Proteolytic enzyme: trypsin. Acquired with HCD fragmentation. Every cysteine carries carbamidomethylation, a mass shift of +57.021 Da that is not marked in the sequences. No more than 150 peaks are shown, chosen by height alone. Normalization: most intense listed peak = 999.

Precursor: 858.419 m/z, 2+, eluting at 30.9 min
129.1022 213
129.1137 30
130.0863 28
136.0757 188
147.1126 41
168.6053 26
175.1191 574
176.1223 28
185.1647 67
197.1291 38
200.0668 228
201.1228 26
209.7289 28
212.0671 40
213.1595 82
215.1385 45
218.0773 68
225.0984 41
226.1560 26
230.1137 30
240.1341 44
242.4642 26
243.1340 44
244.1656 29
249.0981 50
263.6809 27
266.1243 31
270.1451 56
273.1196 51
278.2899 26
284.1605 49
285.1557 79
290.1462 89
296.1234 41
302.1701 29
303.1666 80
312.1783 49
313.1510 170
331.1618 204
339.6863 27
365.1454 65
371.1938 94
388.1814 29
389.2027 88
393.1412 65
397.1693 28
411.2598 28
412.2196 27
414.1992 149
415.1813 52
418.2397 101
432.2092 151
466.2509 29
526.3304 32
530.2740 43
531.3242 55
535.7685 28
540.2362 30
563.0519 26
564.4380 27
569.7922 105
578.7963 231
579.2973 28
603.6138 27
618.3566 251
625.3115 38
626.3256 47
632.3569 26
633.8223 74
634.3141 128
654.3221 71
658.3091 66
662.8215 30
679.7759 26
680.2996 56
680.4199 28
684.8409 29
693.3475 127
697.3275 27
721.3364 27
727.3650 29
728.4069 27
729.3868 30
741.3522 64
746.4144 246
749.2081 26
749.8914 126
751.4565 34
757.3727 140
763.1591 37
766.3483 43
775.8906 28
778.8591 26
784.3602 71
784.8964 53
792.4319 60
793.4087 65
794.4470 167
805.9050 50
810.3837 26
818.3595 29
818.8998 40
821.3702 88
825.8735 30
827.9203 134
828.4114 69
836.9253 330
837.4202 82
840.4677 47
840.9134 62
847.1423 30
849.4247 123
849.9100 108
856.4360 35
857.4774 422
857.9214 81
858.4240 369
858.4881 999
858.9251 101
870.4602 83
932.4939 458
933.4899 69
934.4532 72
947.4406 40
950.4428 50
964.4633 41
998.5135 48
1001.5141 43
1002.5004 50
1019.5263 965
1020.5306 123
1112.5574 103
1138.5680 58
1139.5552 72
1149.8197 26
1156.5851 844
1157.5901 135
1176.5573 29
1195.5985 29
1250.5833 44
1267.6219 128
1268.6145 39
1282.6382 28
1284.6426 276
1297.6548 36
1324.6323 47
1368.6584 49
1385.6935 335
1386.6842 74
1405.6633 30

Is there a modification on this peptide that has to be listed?
Yes; carbamylation on the N-terminus.

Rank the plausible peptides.
(carb)-SSLTQHSWQSLKDR
How sure: very likely

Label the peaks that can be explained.
129.1137 Imm-R, 175.1191 y1+, 176.1223 y1+ iso1, 197.1291 internal LT-H2O, 200.0668 b2-H2O+, 201.1228 internal SL, 215.1385 internal LT, 218.0773 b2+, 225.0984 internal HS, 230.1137 internal TQ, 266.1243 internal QH, 273.1196 y2-NH3+, 284.1605 internal SLT-H2O, 290.1462 y2+, 302.1701 internal SLT, 303.1666 a3+, 313.1510 b3-H2O+, 331.1618 b3+, 414.1992 b4-H2O+, 418.2397 y3+, 432.2092 b4+, 531.3242 y4+, 569.7922 y9-H2O++, 578.7963 y9++, 579.2973 y9++ iso1, 618.3566 y5+, 633.8223 y10-H2O++, 634.3141 y10-NH3++, 680.2996 b6-NH3+, 684.8409 y11-NH3++, 693.3475 y11++, 697.3275 b6+, 728.4069 y6-H2O+, 729.3868 y6-NH3+, 746.4144 y6+, 749.8914 y12++, 766.3483 b7-H2O+, 784.3602 b7+, 784.8964 y13-NH3++, 793.4087 y13++, 849.4247 prec-H2O++, 849.9100 prec-NH3++, 858.4240 prec++, 858.9251 prec++ iso1, 932.4939 y7+, 933.4899 y7+ iso1, 1001.5141 y8-H2O+, 1002.5004 y8-NH3+, 1019.5263 y8+, 1020.5306 y8+ iso1, 1138.5680 y9-H2O+, 1139.5552 y9-NH3+, 1156.5851 y9+, 1157.5901 y9+ iso1, 1267.6219 y10-NH3+, 1268.6145 y10-NH3+ iso1, 1284.6426 y10+, 1368.6584 y11-NH3+, 1385.6935 y11+

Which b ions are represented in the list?
b2, b3, b4, b6 and b7.